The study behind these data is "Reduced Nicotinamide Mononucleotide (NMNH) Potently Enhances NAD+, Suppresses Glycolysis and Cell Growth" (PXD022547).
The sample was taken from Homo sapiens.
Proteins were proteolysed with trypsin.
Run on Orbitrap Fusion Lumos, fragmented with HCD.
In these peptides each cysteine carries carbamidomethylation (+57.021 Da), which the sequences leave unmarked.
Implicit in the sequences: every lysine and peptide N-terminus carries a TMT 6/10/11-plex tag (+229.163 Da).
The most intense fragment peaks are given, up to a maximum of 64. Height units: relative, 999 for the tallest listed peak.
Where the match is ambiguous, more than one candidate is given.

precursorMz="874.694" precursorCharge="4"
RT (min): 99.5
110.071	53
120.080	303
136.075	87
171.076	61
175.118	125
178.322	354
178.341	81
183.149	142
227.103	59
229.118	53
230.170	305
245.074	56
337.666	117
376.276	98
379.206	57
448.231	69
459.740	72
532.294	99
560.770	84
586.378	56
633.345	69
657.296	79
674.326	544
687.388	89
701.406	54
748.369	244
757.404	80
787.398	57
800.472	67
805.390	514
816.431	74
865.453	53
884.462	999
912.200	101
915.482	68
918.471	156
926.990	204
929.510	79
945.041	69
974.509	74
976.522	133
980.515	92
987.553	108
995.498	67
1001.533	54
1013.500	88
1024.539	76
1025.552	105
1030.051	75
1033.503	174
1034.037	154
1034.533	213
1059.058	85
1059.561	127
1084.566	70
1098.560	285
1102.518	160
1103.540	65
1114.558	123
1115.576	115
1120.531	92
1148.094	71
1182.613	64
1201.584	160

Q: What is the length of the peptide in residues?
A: Number of residues: 27.

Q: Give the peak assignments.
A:
mz,ion
175.118,y1 +R
448.231,y3 +SW
674.326,y5 +PE
337.666,y5++
884.462,y7 +PI
1013.500,y8 +E
1114.558,y9 +T
1201.584,y10 +S
532.294,b3 +TSN
633.345,b4 +T
748.369,b5 +D
805.390,b6 +G
918.471,b7 +I
1033.503,b8 +D
1120.531,b9 +S
926.990,b13++
976.522,b14++ +V
1034.037,b15++ +D
1098.560,b16++ +E
1148.094,b17++ +V
657.296,y5-NH3
995.498,y8-H2O
1102.518,b9-H2O
1182.613,b18-H2O++
227.103,int. EP
229.118,int. ID
586.378,int. LDK
687.388,int. DKVD
701.406,int. KVDE
120.080,imm(F)
230.170,intact tag
1034.533,b15++ iso1

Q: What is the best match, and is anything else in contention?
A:
1) TSNTDGIDSFLDKVDEVSTEPIPESWR, probability 0.99

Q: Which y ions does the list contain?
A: y1, y3, y5, y7, y8, y9 and y10.